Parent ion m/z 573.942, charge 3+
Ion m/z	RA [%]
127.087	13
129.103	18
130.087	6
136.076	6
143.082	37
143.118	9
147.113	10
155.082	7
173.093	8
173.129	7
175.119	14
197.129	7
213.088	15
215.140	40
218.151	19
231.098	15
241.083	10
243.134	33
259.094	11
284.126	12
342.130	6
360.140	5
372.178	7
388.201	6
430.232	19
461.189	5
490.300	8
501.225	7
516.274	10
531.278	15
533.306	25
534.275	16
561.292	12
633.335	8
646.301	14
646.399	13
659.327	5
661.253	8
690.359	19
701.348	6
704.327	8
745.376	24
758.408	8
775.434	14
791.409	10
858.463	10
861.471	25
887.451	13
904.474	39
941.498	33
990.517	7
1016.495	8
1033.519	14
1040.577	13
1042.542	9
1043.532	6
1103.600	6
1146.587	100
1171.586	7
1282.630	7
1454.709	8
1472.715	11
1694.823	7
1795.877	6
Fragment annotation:
- y1 +K, 147.113
- y2 +A, 218.151
- y4 +PD, 430.232
- y5 +T, 531.278
- y6 +D, 646.301
- y7 +V, 745.376
- y8 +L, 858.463
- b2 +AA, 143.082
- b5 +ATE[Carbamidomethyl], 501.225
- y1-H2O, 129.103
- y1-NH3, 130.087
- y9-H2O, 941.498
- internal PDA, 284.126
Putative IDs: {"AAATE[Carbamidomethyl]EMTLVDTPDAK": "less likely", "AAATEEM[Carbamidomethyl]TLVDTPDAK": "less likely", "AAATEE[Carbamidomethyl]MTLVDTPDAK": "less likely"}
Too few site-determining ions to place the modification firmly.

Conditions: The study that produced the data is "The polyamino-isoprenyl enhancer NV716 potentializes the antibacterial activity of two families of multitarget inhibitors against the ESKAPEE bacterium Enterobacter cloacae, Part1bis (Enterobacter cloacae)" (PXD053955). The sample material stems from Enterobacter cloacae. Conditions of this sample: strain: ATCC 23355; material: cell lysate; extract: streptavidin enrichment of click-labelled proteins. Protease used: trypsin. For these measurements the instrument was Q Exactive Plus. These are deconvoluted peaks, so an ion of higher charge, the precursor included, can appear at its 1+ m/z.